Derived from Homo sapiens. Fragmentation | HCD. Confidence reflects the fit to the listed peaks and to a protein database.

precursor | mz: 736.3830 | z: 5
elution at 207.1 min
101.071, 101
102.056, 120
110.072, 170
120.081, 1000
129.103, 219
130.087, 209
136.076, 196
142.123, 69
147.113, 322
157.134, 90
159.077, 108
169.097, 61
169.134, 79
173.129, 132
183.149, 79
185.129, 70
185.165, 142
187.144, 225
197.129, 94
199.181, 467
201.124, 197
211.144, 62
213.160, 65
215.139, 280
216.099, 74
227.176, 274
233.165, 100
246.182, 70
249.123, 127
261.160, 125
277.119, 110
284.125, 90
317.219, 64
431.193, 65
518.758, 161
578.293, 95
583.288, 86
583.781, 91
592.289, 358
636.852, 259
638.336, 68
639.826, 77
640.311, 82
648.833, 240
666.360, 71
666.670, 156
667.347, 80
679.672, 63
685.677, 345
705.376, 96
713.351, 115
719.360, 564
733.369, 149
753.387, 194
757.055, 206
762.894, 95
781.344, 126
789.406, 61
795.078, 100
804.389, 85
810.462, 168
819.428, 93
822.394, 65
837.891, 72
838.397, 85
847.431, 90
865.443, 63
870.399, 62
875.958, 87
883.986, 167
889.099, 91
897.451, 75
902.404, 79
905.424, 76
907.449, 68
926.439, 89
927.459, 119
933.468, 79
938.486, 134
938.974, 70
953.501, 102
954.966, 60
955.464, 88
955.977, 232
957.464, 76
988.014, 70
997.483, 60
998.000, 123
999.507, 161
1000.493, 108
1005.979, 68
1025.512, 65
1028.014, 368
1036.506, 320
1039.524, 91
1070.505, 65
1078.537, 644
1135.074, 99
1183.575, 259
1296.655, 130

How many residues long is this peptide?
It has 33 residues.

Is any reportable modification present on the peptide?
Modifications to report: none.

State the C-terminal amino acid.
K, lysine.

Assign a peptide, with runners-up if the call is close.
{"LTVSHQSPGEFLLITGSGSELHDLRWIEEEAVK": "99%"}

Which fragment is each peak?
ion	m/z
F immonium	120.081
y19(2+)	1078.537
y19(3+)	719.360
int(LL-28)	199.181
y18(2+)	1028.014
b11(2+)	592.289
y18(3+)	685.677
y1	147.113
b10	1036.506
b2	215.139
int(LL)	227.176
y10(2+)	636.852
b11	1183.575
b12(2+)	648.833
y16(2+)	955.977
a2	187.144
y1-18	129.103
y1-17	130.087
y20(3+)	757.055
int(TV)	201.124
b7	753.387
H immonium	110.072
b10(2+)	518.758
y17(2+)	999.507
y17(3+)	666.670
int(TV-28)	173.129
b12	1296.655
int(EF-28)	249.123
int(FL)	261.160
E immonium	102.056
int(EF)	277.119
int(TG)	159.077
Q immonium	101.071
int(FL-28)	233.165
y20(2+)	1135.074
b13(2+)	705.376
y12(2+)	762.894
b2-18	197.129
y13(2+)	819.428
b11-17(2+)	583.781
int(PGE)	284.125
b17-17(2+)	875.958
b11-18(2+)	583.288
b12-18(2+)	639.826
int(QS)	216.099
b6	666.360
y2	246.182
int(PGEF)	431.193
y3	317.219

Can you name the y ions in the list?
y1, y2, y3, y10, y12, y13, y16, y17, y18, y19 and y20.